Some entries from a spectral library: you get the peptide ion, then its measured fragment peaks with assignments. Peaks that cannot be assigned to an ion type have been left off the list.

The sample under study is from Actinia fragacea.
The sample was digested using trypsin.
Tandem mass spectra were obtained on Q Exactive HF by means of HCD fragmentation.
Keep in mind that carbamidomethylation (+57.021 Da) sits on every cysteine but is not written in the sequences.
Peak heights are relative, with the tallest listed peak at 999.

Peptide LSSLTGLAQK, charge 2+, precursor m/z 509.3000
101.071, 309 immonium Q
129.102, 999 y1-H2O
130.086, 255 y1-NH3
147.112, 553 y1
173.128, 718 a2
183.112, 196 b2-H2O
201.122, 602 b2
242.149, 112 int. GLA
258.144, 194 y2-NH3
270.143, 294 b3-H2O
275.170, 129 y2
346.207, 205 y3
400.234, 163 y8-H2O++
516.311, 339 y5
617.357, 526 y6
730.439, 132 y7
817.472, 506 y8
904.501, 482 y9
ID confidence: firm, 99%

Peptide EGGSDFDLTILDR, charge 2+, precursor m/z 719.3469
102.055, 177 a1
120.081, 695 immonium F
169.061, 325 b2-H2O
175.119, 488 y1
215.140, 119 int. LT
226.083, 106 b3-H2O
244.094, 125 b3
263.102, 97 int. DF
290.146, 194 y2
313.114, 209 b4-H2O
403.229, 400 y3
428.141, 481 b5-H2O
516.316, 333 y4
575.207, 96 b6-H2O
617.362, 769 y5
690.235, 114 b7-H2O
730.444, 613 y6
845.471, 999 y7
992.538, 462 y8
1107.563, 226 y9
1194.594, 225 y10
1251.608, 197 y11
ID confidence: firm, 99%

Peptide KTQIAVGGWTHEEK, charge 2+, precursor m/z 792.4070
101.107, 96 a1
110.071, 179 immonium H
129.102, 558 y1-H2O
147.112, 112 y1
212.139, 168 b2-H2O
214.155, 120 int. QI-CO
230.113, 320 int. TQ
230.149, 105 b2
242.150, 162 int. QI
276.155, 136 y2
341.180, 90 b3-NH3
343.196, 166 int. TQI
358.208, 149 b3
387.186, 179 y3-H2O
405.197, 88 y3
414.233, 129 int. TQIA
443.295, 165 a4
471.291, 202 b4
542.255, 292 y4
542.329, 222 b5
641.396, 316 b6
643.301, 233 y5
654.835, 224 b12++
668.833, 93 y12-H2O++
719.355, 304 b13++
728.366, 169 y13++
783.402, 205 precursor-H2O++
783.902, 275 precursor-NH3++
886.403, 150 y7
925.409, 108 y8-H2O
943.422, 886 y8
1042.485, 617 y9
1113.528, 999 y10
1226.611, 398 y11
1308.673, 95 b12
1354.676, 104 y12
1455.715, 363 y13
ID confidence: firm, 99%